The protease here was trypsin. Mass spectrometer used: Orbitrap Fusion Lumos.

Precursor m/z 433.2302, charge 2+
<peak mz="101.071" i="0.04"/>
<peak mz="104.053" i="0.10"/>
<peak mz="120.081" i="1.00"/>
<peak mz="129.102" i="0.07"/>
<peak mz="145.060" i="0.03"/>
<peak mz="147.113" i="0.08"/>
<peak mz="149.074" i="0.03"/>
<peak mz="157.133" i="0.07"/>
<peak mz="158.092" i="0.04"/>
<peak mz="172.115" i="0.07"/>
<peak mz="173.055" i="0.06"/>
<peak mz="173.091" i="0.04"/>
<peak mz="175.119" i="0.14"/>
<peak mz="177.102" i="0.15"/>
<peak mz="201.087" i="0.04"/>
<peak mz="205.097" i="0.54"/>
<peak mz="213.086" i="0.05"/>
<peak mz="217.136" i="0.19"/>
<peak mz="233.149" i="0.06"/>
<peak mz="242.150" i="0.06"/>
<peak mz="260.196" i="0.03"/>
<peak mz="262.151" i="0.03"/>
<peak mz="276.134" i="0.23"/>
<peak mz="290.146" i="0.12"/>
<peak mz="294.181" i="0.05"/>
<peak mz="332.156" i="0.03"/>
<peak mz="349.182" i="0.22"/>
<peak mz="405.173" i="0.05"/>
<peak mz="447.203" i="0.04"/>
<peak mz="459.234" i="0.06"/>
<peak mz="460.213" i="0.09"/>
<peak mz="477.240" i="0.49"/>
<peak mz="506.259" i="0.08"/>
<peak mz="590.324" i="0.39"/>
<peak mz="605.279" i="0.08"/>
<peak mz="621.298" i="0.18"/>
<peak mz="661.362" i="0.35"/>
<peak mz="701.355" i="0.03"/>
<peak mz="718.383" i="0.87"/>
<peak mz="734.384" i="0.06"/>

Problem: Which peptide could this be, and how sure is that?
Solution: FGALQSSR
Probability: 0.99
Other contenders: none close

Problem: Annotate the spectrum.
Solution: 175.119 [y1 +R]; 262.151 [y2 +S]; 349.182 [y3 +S]; 477.240 [y4 +Q]; 590.324 [y5 +L]; 661.362 [y6 +A]; 718.383 [y7 +G]; 205.097 [b2 +FG]; 276.134 [b3 +A]; 158.092 [y1-NH3]; 332.156 [y3-NH3]; 459.234 [y4-H2O]; 460.213 [y4-NH3]; 701.355 [y7-NH3]; 177.102 [a2]; 242.150 [int. LQ]; 101.071 [imm Q]; 120.081 [imm F]

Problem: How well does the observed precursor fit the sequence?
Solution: Using the theoretical m/z of 433.2300, one obtains an error of +0.6 ppm.